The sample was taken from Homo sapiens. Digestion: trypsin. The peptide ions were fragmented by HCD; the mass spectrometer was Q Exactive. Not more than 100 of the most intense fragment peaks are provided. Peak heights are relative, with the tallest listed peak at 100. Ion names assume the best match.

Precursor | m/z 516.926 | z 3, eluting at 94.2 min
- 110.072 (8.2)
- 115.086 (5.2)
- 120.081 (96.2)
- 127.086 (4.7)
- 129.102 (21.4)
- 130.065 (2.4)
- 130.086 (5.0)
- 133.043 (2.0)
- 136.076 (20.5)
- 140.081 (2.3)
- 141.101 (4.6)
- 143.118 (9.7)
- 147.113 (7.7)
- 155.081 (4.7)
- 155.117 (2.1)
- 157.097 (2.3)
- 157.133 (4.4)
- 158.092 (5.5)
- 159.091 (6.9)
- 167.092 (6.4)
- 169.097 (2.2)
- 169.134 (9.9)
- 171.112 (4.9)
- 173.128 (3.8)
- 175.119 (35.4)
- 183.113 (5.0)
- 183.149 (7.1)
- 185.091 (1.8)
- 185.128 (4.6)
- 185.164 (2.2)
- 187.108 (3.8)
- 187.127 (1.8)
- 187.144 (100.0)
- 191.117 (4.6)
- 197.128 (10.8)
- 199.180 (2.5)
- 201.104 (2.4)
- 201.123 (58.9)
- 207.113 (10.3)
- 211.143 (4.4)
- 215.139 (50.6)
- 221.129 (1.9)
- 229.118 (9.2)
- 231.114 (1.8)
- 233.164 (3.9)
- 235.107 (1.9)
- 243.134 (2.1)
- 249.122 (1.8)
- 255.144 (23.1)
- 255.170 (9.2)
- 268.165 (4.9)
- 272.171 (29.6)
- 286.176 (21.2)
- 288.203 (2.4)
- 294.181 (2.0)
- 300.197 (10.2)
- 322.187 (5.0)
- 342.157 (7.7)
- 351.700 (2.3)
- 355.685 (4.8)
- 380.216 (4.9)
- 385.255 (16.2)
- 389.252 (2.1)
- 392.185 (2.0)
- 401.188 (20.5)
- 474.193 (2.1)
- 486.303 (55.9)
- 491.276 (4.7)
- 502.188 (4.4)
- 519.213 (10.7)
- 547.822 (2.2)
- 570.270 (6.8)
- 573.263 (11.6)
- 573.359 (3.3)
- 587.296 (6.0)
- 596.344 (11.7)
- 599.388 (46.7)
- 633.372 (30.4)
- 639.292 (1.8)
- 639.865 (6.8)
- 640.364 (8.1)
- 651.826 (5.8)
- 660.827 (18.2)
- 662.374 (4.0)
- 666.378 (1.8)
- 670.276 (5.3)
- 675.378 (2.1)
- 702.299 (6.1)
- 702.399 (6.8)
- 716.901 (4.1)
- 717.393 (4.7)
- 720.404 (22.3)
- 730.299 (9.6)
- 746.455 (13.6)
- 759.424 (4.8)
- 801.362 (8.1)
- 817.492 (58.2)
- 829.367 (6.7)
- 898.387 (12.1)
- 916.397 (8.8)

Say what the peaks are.
- y1, 175.12
- y2, 272.17
- y3, 385.26
- y4, 486.30
- y5, 633.37
- y6, 720.40
- y9++, 587.30
- y10++, 660.83
- b2, 229.12
- b4, 570.27
- b5, 730.30
- b6, 829.37
- b7, 916.40
- y1-NH3, 158.09
- y2-NH3, 255.14
- y6-H2O, 702.40
- y6-H2O++, 351.70
- y10-H2O++, 651.83
- b7-H2O, 898.39
- a2, 201.12
- a5, 702.30
- int VS-H2O, 169.10
- int LP-CO, 183.15
- int VS, 187.11
- int TL-CO, 187.14
- int TL-H2O, 197.13
- int SF-CO, 207.11
- int LP, 211.14
- int TL, 215.14
- int FT-CO, 221.13
- int FT-H2O, 231.11
- int SF, 235.11
- int FT, 249.12
- int FH(+57.02), 342.16
- int FH(+57.02)C(+57.02), 502.19
- imm(H), 110.07
- imm(F), 120.08
- imm(C(cam)), 133.04

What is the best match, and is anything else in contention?
#1 DLFH(+57.02)C(+57.02)VSFTLPR - 0.90

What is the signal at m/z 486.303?
It is y4 at m/z 486.303: the last 4 residues (TLPR), charge 1+.